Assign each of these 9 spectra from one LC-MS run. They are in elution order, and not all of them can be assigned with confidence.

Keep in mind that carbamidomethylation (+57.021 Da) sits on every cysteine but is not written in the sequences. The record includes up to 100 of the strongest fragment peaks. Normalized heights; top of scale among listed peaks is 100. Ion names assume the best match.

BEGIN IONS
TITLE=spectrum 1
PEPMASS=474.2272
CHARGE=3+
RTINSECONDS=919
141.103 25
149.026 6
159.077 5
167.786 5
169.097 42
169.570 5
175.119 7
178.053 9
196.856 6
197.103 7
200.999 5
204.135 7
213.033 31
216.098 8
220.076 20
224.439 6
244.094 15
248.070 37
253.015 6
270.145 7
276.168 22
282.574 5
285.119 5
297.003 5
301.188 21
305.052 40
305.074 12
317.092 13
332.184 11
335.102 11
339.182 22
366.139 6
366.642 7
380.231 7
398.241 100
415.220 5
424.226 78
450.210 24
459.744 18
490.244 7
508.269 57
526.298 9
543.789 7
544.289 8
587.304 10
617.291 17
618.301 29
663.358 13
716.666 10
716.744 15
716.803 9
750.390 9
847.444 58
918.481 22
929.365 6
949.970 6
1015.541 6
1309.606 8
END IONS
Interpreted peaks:
204.135 y2
301.188 y3
398.241 y4
526.298 y5
663.358 y6
332.184 y6++
750.390 y7
847.444 y8
424.226 y8++
918.481 y9
459.744 y9++
1015.541 y10
508.269 y10++
543.789 y11++
587.304 y12++
248.070 b2
335.102 b3
380.231 y4-H2O
415.220 y8-H2O++
317.092 b3-H2O
220.076 a2
141.103 internal AP-CO
159.077 internal SA
169.097 internal AP
450.210 internal PSHQ
490.244 internal PAPSH
618.301 internal PAPSHQ
544.289 y11++ isotope
Potential peptides:
- SCSAPAPSHQPPGK | almost certain, 99%

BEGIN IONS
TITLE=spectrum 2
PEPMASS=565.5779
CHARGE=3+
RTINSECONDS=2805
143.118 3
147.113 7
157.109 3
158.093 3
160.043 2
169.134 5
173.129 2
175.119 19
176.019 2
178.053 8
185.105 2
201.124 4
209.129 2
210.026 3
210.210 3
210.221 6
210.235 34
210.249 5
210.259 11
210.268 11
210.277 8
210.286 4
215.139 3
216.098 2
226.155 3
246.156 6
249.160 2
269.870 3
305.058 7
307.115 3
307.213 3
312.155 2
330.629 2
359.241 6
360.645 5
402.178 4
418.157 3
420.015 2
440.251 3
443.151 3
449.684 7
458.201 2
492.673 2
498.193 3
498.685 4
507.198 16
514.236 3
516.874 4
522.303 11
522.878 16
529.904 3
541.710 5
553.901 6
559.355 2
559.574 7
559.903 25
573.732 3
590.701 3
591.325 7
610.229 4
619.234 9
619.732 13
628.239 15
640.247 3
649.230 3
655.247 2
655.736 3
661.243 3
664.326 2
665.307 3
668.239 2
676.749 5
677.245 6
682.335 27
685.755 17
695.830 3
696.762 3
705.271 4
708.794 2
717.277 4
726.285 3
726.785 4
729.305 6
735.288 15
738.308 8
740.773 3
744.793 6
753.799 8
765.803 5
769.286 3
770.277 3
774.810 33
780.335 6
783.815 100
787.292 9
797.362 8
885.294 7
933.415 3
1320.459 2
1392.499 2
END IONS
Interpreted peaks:
175.119 y1
246.156 y2
359.241 y3
522.303 y4
682.335 y5
797.362 y6
628.239 y9++
685.755 y10++
735.288 y11++
783.815 y12++
522.878 y12+++
226.155 b2
440.251 b4
449.684 b7++
507.198 b8++
157.109 y1-H2O
158.093 y1-NH3
665.307 y5-NH3
780.335 y6-NH3
619.234 y9-H2O++
619.732 y9-NH3++
676.749 y10-H2O++
677.245 y10-NH3++
726.285 y11-H2O++
774.810 y12-H2O++
209.129 b2-NH3
307.213 b3-H2O
498.193 b8-H2O++
498.685 b8-NH3++
559.574 precursor-H2O+++
559.903 precursor-NH3+++
312.155 internal PVD
726.785 y11-H2O++ isotope
Potential peptides:
- KPVDQYEDCYLAR with a calcium ion in place of two protons (+37.947 Da); the site is not settled | highly likely, 90%

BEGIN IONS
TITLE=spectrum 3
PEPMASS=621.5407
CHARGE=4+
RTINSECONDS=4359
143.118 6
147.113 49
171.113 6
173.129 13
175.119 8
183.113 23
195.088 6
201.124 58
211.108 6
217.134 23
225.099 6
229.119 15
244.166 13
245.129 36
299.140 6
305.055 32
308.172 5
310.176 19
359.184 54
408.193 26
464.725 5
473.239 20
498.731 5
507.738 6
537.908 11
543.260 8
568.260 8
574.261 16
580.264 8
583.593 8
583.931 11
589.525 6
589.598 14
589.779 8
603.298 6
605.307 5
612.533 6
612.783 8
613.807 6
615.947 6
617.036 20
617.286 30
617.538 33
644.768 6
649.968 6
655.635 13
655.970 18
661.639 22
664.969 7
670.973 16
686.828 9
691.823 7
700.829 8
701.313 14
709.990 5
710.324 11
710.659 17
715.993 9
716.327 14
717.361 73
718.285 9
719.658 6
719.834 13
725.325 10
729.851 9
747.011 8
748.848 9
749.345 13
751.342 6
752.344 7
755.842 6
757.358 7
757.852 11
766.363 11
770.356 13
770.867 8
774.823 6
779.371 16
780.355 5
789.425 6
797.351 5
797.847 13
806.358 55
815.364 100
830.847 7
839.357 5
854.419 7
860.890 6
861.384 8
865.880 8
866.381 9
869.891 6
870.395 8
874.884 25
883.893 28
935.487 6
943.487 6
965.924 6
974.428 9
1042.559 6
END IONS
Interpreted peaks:
147.113 y1
310.176 y2
473.239 y3
717.361 y5
359.184 y5++
854.419 y6
718.285 y11++
774.823 y12++
974.428 y16++
752.344 y19+++
229.119 b2
935.487 b9
700.829 b13++
757.852 b14++
815.364 b15++
883.893 b16++
589.598 b16+++
670.973 b18+++
725.325 b19+++
965.924 y16-NH3++
211.108 b2-H2O
605.307 b6-H2O
789.425 b8-H2O
691.823 b13-H2O++
748.848 b14-H2O++
806.358 b15-H2O++
874.884 b16-H2O++
201.124 a2
617.036 precursor-H2O++++
617.286 precursor-NH3++++
143.118 internal LG-CO
171.113 internal LG
195.088 internal GH
217.134 internal PF-CO
225.099 internal HS
245.129 internal PF
308.172 internal LGH
408.193 internal PFY
617.538 precursor-NH3++++ isotope
749.345 b14-H2O++ isotope
Potential peptides:
- EVLGHSIAQLNAENDHPFYYK + a calcium ion in place of two protons (+37.947 Da) (site open) | highly likely, 90%

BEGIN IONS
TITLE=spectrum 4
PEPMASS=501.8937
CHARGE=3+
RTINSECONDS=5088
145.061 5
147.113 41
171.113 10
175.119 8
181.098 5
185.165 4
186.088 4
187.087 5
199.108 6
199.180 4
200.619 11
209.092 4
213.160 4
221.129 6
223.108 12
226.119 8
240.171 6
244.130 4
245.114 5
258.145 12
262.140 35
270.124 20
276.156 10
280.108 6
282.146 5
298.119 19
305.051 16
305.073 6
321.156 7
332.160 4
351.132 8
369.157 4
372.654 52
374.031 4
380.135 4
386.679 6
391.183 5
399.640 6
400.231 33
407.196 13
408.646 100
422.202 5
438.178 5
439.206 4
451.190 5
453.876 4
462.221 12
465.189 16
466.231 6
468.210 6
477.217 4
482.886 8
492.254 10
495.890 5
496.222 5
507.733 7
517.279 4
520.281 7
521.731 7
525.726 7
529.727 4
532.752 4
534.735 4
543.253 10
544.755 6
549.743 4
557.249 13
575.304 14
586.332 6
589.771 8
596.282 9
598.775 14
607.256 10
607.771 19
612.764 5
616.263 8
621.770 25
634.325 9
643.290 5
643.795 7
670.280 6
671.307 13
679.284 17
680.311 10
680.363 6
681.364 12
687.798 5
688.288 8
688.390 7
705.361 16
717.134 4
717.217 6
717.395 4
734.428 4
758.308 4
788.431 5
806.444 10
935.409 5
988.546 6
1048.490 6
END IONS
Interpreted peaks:
147.113 y1
262.140 y2
391.183 y3
462.221 y4
575.304 y5
688.390 y6
598.775 y10++
680.311 y11++
453.876 y11+++
482.886 y12+++
145.061 b2
244.130 y2-H2O
245.114 y2-NH3
532.752 y9-H2O++
589.771 y10-H2O++
671.307 y11-H2O++
495.890 precursor-H2O+++
496.222 precursor-NH3+++
Potential peptides:
- GSYNLQDLLAEDK plus a calcium ion in place of two protons (+37.947 Da), site not determined | highly likely, 90%

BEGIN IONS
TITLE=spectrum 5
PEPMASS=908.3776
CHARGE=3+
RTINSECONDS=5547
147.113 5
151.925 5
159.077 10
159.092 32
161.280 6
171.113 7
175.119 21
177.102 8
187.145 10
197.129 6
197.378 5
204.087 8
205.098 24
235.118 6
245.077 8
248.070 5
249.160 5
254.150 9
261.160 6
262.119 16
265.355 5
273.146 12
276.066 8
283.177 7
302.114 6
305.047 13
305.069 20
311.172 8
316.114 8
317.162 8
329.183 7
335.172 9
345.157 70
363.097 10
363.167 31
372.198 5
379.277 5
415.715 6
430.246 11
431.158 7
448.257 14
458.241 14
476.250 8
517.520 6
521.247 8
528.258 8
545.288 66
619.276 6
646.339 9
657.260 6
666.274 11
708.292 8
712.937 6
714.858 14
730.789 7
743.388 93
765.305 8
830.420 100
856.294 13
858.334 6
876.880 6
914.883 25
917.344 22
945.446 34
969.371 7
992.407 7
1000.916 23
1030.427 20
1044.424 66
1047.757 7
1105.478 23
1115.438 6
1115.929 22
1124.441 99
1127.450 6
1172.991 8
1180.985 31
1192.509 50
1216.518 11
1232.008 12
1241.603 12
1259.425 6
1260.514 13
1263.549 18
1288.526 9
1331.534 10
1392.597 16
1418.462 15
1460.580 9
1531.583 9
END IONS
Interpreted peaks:
175.119 y1
545.288 y4
273.146 y4++
646.339 y5
743.388 y6
372.198 y6++
830.420 y7
415.715 y7++
945.446 y8
1105.478 y9
1192.509 y10
1263.549 y11
1392.597 y12
765.305 y13++
914.883 y15++
1000.916 y17++
1044.424 y18++
1124.441 y19++
1180.985 y20++
1288.526 y23++
205.098 b2
262.119 b3
363.167 b4
476.250 b5
1331.534 b12
1460.580 b13
528.258 y4-NH3
1115.438 y19-H2O++
1115.929 y19-NH3++
345.157 b4-H2O
458.241 b5-H2O
177.102 a2
335.172 a4
448.257 a5
159.077 internal GT
248.070 internal CS
276.066 internal CD
329.183 internal GGTI
363.097 internal SCD
159.092 imm. W
Potential peptides:
- FGGTICSGDIWDEASCDSPTPCLR with a sodium ion in place of a proton (+21.982 Da); the site is not settled | highly likely, 90%

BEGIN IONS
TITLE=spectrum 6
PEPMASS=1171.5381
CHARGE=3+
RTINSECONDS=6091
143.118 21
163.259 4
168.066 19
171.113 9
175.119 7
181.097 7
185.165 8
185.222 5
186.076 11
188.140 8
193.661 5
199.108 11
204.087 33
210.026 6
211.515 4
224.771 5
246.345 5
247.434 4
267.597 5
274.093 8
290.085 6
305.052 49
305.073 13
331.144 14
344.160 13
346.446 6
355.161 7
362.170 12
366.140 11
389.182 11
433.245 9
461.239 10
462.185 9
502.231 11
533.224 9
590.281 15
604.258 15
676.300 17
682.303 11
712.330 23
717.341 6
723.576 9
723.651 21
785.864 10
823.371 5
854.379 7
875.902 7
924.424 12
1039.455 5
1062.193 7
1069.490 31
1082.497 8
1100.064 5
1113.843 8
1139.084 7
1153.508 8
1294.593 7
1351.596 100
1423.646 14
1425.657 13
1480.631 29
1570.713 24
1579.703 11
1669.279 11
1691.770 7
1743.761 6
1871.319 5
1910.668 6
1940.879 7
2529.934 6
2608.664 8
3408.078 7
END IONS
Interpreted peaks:
175.119 y1
682.303 y5
924.424 y7
1039.455 y8
1153.508 y9
1351.596 y11
676.300 y11++
1480.631 y12
1579.703 y13
1940.879 y16
1294.593 b22++
344.160 internal PTY-H2O
355.161 internal Q(+0.98)PQ
362.170 internal PTY
461.239 internal PTYV
502.231 internal PQEF
590.281 internal PTYVE
Potential peptides:
- LCM(+15.99)AALKHQ(+0.98)PQEFPTYVEPTNDEICEAFR selected as M+1 | about even, 45%
- LCM(+15.99)AALKHQPQ(+0.98)EFPTYVEPTNDEICEAFR selected as M+1 | about even, 45%

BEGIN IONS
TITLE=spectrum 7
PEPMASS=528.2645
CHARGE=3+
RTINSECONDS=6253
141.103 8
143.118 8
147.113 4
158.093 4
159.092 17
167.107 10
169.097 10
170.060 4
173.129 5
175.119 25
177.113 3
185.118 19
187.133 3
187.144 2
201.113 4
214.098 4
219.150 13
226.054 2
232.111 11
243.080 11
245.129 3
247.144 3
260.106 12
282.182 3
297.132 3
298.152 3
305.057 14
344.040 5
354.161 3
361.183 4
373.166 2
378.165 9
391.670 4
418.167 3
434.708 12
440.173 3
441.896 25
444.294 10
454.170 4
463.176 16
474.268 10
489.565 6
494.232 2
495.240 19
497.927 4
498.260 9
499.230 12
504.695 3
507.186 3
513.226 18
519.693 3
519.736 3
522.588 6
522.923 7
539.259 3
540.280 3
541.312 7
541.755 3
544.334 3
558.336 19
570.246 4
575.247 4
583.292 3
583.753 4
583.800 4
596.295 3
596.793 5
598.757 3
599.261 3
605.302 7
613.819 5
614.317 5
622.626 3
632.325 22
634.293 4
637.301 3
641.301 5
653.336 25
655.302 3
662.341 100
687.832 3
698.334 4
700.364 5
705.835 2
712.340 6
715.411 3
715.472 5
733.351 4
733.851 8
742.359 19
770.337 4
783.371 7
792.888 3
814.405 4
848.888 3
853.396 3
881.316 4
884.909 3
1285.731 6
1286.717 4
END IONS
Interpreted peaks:
175.119 y1
444.294 y4
558.336 y5
540.280 y10++
613.819 y11++
662.341 y12++
441.896 y12+++
742.359 y13++
495.240 y13+++
260.106 b2
158.093 y1-NH3
541.312 y5-NH3
354.161 y6-H2O++
605.302 y11-NH3++
653.336 y12-H2O++
733.351 y13-H2O++
232.111 a2
522.588 precursor-NH3+++
522.923 precursor-NH3+++ isotope
614.317 y11++ isotope
Potential peptides:
- VCPFAGILENGIVR plus a calcium ion in place of two protons (+37.947 Da), site not determined | highly likely, 90%

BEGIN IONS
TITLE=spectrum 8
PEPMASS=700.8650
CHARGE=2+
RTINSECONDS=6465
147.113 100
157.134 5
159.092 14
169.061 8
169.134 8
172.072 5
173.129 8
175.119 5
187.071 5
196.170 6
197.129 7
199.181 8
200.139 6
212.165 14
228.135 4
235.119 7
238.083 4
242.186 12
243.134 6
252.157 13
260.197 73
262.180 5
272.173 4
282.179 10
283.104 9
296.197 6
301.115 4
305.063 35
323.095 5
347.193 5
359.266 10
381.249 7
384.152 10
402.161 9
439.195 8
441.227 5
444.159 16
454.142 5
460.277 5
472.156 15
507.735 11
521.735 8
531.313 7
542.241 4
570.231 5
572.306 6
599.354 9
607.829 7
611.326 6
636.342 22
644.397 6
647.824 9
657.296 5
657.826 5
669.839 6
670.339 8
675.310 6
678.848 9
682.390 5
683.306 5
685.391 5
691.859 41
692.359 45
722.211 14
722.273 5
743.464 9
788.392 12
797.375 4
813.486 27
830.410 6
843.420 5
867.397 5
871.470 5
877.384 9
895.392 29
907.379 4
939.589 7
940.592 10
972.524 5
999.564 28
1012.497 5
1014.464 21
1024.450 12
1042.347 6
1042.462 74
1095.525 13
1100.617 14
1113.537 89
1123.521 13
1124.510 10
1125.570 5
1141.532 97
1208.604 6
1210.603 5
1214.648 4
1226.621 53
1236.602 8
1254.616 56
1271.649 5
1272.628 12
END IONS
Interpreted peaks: none
Potential peptides: no reliable match

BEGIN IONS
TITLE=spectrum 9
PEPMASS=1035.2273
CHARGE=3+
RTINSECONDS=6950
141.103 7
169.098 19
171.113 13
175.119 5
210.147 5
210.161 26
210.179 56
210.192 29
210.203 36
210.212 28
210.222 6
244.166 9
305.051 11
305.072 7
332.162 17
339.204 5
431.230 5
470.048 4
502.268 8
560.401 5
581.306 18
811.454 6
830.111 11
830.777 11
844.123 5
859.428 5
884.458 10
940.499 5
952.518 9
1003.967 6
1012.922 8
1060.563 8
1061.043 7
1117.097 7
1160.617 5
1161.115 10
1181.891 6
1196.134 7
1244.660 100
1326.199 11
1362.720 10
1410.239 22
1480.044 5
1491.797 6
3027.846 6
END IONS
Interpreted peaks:
175.119 y1
581.306 y5
952.518 y17++
1060.563 y19++
1117.097 y20++
1160.617 y21++
1196.134 y22++
1244.660 y23++
1326.199 y24++
1410.239 y26++
940.499 y26+++
171.113 b2
332.162 internal PAY
1161.115 y21++ isotope
Potential peptides:
- VALPAYPASLTDVSLVLSELRPNDSGVYR selected as M+1 | highly likely, 90%

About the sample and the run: The sample was obtained from Mus musculus. Sample conditions: material: cerebrospinal fluid. The digesting enzyme was trypsin. Run on Q Exactive HF, fragmented with HCD.